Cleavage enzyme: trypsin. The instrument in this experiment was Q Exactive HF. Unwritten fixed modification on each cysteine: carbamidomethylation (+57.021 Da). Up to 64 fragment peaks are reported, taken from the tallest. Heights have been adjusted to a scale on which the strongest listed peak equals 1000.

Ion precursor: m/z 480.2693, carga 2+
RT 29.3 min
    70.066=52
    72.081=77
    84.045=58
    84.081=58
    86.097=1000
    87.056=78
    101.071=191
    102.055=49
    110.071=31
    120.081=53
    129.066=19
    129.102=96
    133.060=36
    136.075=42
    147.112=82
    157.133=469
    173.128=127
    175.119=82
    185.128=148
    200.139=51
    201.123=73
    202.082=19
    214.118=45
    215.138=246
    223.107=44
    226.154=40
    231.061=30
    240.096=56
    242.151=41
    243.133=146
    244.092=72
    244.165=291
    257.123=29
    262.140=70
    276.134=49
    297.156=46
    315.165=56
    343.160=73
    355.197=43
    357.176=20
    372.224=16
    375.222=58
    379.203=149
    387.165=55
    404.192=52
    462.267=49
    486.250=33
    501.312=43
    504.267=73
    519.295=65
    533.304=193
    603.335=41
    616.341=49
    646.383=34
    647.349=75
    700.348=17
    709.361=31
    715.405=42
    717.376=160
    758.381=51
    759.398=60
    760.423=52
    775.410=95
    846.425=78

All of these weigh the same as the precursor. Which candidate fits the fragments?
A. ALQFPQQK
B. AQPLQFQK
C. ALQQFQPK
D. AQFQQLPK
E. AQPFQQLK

The peptide is ALQQFQPK (C). b and y ion matches: 4 for A, 3 for B, 7 for C, 3 for D and 4 for E.

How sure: high
Fragment matches: imm. P (70.066), imm. Q-NH3 (84.045), imm. K-NH3 (84.081), imm. L/I (86.097), imm. Q (101.071), imm. F (120.081), y1-H2O (129.102), y1 (147.112), a2 (157.133), b2 (185.128), y2-H2O (226.154), internal-LQ (242.151), y2 (244.165), internal-QQ (257.123), internal-QF (276.134), y3-NH3 (355.197), y3 (372.224), internal-QQF (404.192), y4 (519.295), y5 (647.349), y6-NH3 (758.381), y6 (775.410)
Probable second peptide in the scan: IENVEIDK (2+), giving b2 (243.133), y2 (262.140), b3 (357.176), y3 (375.222), y4 (504.267), y5 (603.335), y6 (717.376), y7 (846.425)